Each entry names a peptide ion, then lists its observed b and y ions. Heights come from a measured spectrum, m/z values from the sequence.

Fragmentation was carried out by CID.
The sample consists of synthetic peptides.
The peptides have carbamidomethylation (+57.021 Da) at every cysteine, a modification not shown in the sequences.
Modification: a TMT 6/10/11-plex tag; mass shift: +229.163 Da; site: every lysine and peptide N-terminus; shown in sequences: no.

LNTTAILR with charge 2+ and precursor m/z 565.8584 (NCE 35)
175.119 19 [y1+]
288.203 3 [y2+]
343.254 20 [b1+]
401.287 3 [y3+]
457.297 12 [b2+]
472.324 7 [y4+]
558.345 16 [b3+]
573.372 6 [y5+]
659.393 16 [b4+]
674.420 12 [y6+]
730.430 83 [b5+]
788.462 60 [y7+]
843.514 100 [b6+]
956.598 57 [b7+]

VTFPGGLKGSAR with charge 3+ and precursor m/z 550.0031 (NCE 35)
175.119 9 [y1+]
246.156 2 [y2+]
329.239 23 [b1+]
333.188 1 [y3+]
374.237 5 [y5++]
390.210 6 [y4+]
430.286 20 [b2+]
459.290 8 [y7++]
487.801 4 [y8++]
536.327 67 [y9++]
577.355 37 [b3+]
609.861 27 [y10++]
629.900 46 [b8++]
658.411 20 [b9++]
660.385 100 [y11++]
674.407 1 [b4+]
701.927 38 [b10++]
731.429 7 [b5+]
737.445 48 [b11++]
747.467 84 [y5+]
788.450 12 [b6+]
901.534 3 [b7+]
917.573 3 [y7+]
974.594 2 [y8+]
1071.647 13 [y9+]
1319.763 2 [y11+]

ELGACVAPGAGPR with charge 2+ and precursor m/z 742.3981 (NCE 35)
272.172 1 [y2+]
329.193 4 [y3+]
359.213 63 [b1+]
400.230 3 [y4+]
457.252 3 [y5+]
472.297 32 [b2+]
529.318 32 [b3+]
554.305 56 [y6+]
600.355 27 [b4+]
625.342 40 [y7+]
724.410 25 [y8+]
760.386 38 [b5+]
859.455 52 [b6+]
884.441 40 [y9+]
930.492 100 [b7+]
955.478 24 [y10+]
1012.499 91 [y11+]
1027.544 2 [b8+]
1084.566 6 [b9+]
1125.583 74 [y12+]
1155.603 12 [b10+]
1212.624 8 [b11+]
1309.677 4 [b12+]

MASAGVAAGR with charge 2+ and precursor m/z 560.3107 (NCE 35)
175.119 9 [y1+]
232.140 3 [y2+]
303.178 5 [y3+]
361.211 50 [b1+]
374.215 25 [y4+]
432.248 32 [b2+]
473.283 6 [y5+]
519.280 20 [b3+]
530.305 23 [y6+]
590.317 16 [b4+]
601.342 19 [y7+]
647.338 54 [b5+]
688.374 58 [y8+]
746.407 60 [b6+]
759.411 100 [y9+]
817.444 50 [b7+]
888.481 37 [b8+]
945.503 26 [b9+]

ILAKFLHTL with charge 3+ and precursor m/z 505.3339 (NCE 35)
233.150 10 [y2+]
343.254 2 [b1+]
370.208 7 [y3+]
442.820 10 [b4++]
456.338 34 [b2+]
483.293 2 [y4+]
494.313 19 [y6++]
516.354 25 [b5++]
572.897 100 [b6++]
586.374 1 [y8++]
641.426 45 [b7++]

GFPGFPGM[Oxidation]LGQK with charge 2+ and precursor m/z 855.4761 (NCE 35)
287.192 13 [b1+]
376.276 29 [y1+]
434.260 68 [b2+]
488.278 11 [y7++]
504.334 9 [y2+]
531.313 3 [b3+]
561.356 29 [y3+]
561.813 1 [y8++]
588.334 26 [b4+]
638.850 24 [y10++]
674.440 17 [y4+]
712.384 12 [y11++]
735.403 100 [b5+]
821.475 8 [y5+]
832.456 20 [b6+]
878.497 2 [y6+]
889.477 6 [b7+]
975.549 81 [y7+]
1036.512 7 [b8+]
1122.618 12 [y8+]
1149.596 8 [b9+]
1179.639 5 [y9+]
1206.618 4 [b10+]
1276.692 79 [y10+]
1334.677 11 [b11+]
1423.760 1 [y11+]

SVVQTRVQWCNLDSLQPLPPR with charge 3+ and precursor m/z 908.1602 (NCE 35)
317.202 11 [b1+]
369.224 15 [y3+]
416.271 15 [b2+]
450.777 4 [b6++]
500.311 4 [b7++]
511.785 4 [y9++]
515.339 15 [b3+]
564.340 11 [b8++]
579.361 30 [y5+]
643.398 19 [b4+]
657.380 19 [b9++]
705.364 4 [y12++]
707.420 30 [y6+]
737.395 15 [b10++]
744.445 11 [b5+]
794.417 44 [b11++]
798.404 7 [y13++]
820.504 15 [y7+]
850.959 26 [b12++]
862.433 19 [y14++]
900.546 7 [b6+]
951.988 30 [b14++]
990.018 7 [y16++]
999.615 15 [b7+]
1008.530 22 [b15++]
1022.563 52 [y9+]
1040.542 7 [y17++]
1072.560 100 [b16++]
1104.571 15 [y18++]
1121.086 7 [b17++]
1127.673 15 [b8+]
1135.647 11 [y10+]
1154.105 15 [y19++]
1177.628 30 [b18++]
1203.639 22 [y20++]
1226.154 7 [b19++]
1249.690 15 [y11+]
1274.681 33 [b20++]
1409.721 7 [y12+]

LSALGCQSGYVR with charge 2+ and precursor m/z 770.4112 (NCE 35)
274.187 1 [y2+]
343.254 35 [b1+]
430.286 32 [b2+]
435.200 1 [y7++]
437.251 3 [y3+]
494.272 8 [y4+]
501.323 47 [b3+]
581.304 13 [y5+]
599.288 2 [y11++]
614.407 48 [b4+]
671.429 17 [b5+]
709.363 11 [y6+]
831.460 13 [b6+]
869.393 13 [y7+]
926.415 66 [y8+]
959.518 17 [b7+]
1039.499 38 [y9+]
1046.550 11 [b8+]
1103.572 20 [b9+]
1110.536 28 [y10+]
1197.568 100 [y11+]
1266.635 22 [b10+]
1365.703 28 [b11+]

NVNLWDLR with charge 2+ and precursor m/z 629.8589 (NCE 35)
288.203 73 [y2+]
344.213 2 [b1+]
443.282 2 [b2+]
557.324 3 [b3+]
670.409 6 [b4+]
816.436 2 [y6+]
856.488 3 [b5+]
915.505 2 [y7+]
971.515 100 [b6+]
1084.599 3 [b7+]

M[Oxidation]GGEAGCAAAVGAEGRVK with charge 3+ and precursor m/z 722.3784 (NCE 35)
377.206 24 [b1+]
409.258 5 [y5++]
475.344 10 [y2+]
491.249 10 [b3+]
558.340 10 [y9++]
593.859 5 [y10++]
629.377 5 [y11++]
631.445 5 [y3+]
688.467 52 [y4+]
691.328 10 [b5+]
709.393 5 [y12++]
737.904 43 [y13++]
748.350 10 [b6+]
773.422 100 [y14++]
817.509 24 [y5+]
837.943 14 [y15++]
845.896 19 [b16++]
866.454 19 [y16++]
888.546 14 [y6+]
895.430 100 [b17++]
908.380 10 [b7+]
945.568 81 [y7+]
979.417 5 [b8+]
1044.636 24 [y8+]
1050.455 10 [b9+]
1115.673 14 [y9+]
1121.492 10 [b10+]
1186.711 10 [y10+]
1220.560 5 [b11+]
1477.661 10 [b14+]

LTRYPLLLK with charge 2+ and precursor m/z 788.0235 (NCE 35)
343.254 18 [b1+]
376.276 88 [y1+]
430.763 2 [b5++]
444.302 11 [b2+]
487.305 8 [b6++]
488.326 4 [y6++]
489.360 54 [y2+]
543.847 15 [b7++]
566.376 8 [y7++]
600.403 79 [b3+]
602.444 38 [y3+]
616.900 15 [y8++]
715.528 11 [y4+]
763.466 30 [b4+]
812.581 100 [y5+]
860.519 2 [b5+]
973.603 21 [b6+]
975.644 80 [y6+]
1086.687 44 [b7+]
1131.745 8 [y7+]
1199.771 71 [b8+]
1232.793 18 [y8+]

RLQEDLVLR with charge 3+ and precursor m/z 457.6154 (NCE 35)
175.119 24 [y1+]
193.639 5 [b1++]
250.181 1 [b2++]
288.203 15 [y2+]
314.211 5 [b3++]
378.732 7 [b4++]
386.271 2 [b1+]
387.271 34 [y3+]
436.245 76 [b5++]
436.745 99 [y7++]
492.787 26 [b6++]
493.287 40 [y8++]
499.355 7 [b2+]
500.355 54 [y4+]
542.322 100 [b7++]
598.864 52 [b8++]
615.382 20 [y5+]
744.425 7 [y6+]
871.484 1 [b5+]
872.484 2 [y7+]
984.568 4 [b6+]
985.568 4 [y8+]
1083.636 4 [b7+]

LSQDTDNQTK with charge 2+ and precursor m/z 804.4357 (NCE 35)
343.254 14 [b1+]
376.276 15 [y1+]
430.286 8 [b2+]
468.253 1 [y6++]
477.323 15 [y2+]
525.767 2 [y7++]
558.345 15 [b3+]
589.796 1 [y8++]
605.382 10 [y3+]
633.312 8 [y9++]
673.372 62 [b4+]
719.425 100 [y4+]
774.419 19 [b5+]
834.452 7 [y5+]
889.446 85 [b6+]
935.500 58 [y6+]
1003.489 8 [b7+]
1050.526 13 [y7+]
1131.548 12 [b8+]
1178.585 3 [y8+]
1232.596 3 [b9+]
1265.617 30 [y9+]